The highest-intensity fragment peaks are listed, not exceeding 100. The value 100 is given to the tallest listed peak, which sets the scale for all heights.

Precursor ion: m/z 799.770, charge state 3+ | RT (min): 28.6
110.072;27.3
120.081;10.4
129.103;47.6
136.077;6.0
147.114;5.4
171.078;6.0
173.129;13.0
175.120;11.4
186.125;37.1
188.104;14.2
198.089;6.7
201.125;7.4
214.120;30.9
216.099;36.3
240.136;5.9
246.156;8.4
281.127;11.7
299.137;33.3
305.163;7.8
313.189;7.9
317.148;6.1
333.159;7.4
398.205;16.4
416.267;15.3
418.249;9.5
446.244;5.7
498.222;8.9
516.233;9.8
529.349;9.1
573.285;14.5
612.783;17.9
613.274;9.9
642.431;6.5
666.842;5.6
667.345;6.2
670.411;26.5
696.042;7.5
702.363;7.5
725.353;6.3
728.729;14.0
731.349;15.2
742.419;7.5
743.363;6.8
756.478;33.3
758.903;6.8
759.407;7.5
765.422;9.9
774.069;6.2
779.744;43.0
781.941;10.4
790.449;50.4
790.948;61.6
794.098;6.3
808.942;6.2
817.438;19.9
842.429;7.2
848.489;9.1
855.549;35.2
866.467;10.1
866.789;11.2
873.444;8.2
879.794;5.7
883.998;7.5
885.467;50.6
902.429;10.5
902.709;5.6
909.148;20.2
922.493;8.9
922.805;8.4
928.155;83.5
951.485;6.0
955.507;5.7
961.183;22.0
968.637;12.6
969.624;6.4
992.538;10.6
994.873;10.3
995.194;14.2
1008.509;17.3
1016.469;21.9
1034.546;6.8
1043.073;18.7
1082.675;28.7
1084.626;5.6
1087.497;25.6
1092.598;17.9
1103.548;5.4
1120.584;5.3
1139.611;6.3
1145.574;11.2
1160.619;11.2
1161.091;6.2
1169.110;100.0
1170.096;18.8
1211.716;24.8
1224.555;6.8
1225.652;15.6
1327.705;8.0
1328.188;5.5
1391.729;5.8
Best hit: NVVTANKDLLALHGEELFNTAK
Chance of being right: 0.90
Not ruled out: none close
Bonds covered: 7 of 21; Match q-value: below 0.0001; Protein: Homoserine dehydrogenase (DEACI_0775, A0A8S0WYT0); Location: 98-119; Organism: Acididesulfobacillus acetoxydans; Precursor neutral mass: 2396.288 Da
Peak identities: [(110.07, "imm(H)"), (120.08, "imm(F)"), (129.10, "y(1)-H2O"), (147.11, "y(1)"), (186.13, "a(2)"), (201.13, "y(2)-NH3"), (214.12, "b(2)"), (313.19, "b(3)"), (573.29, "y(10)++"), (728.73, "y(20)+++"), (794.10, "precursor-NH3+++"), (951.49, "y(8)"), (992.54, "y(18)++"), (1008.51, "y(9)"), (1034.55, "y(19)-NH3++"), (1043.07, "y(19)++"), (1092.60, "y(20)++"), (1145.57, "y(10)")]
Probable second peptide in the scan: EEKENLVNLIAVAR/2 at m/z 799.46, with y(1) 175.12, y(2) 246.16, y(4) 416.27, b(4) 516.23, y(5) 529.35, y(6) 642.43, b(6) 743.36, y(7) 756.48, b(7) 842.43, y(8) 855.55, y(9) 968.64, y(10) 1082.68, y(11) 1211.72

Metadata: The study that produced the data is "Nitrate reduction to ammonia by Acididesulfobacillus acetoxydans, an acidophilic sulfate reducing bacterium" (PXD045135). Source species: Acididesulfobacillus acetoxydans. Conditions of this sample: strain: DSM 29876; material: cells; medium: anoxic basal medium with glycerol and yeast extract; time: mid-exponential phase; treatment: nitrate as electron acceptor (20 mM nitrate). Proteolytic enzyme: trypsin. Instrument: Orbitrap Exploris 480 (fragmentation by HCD).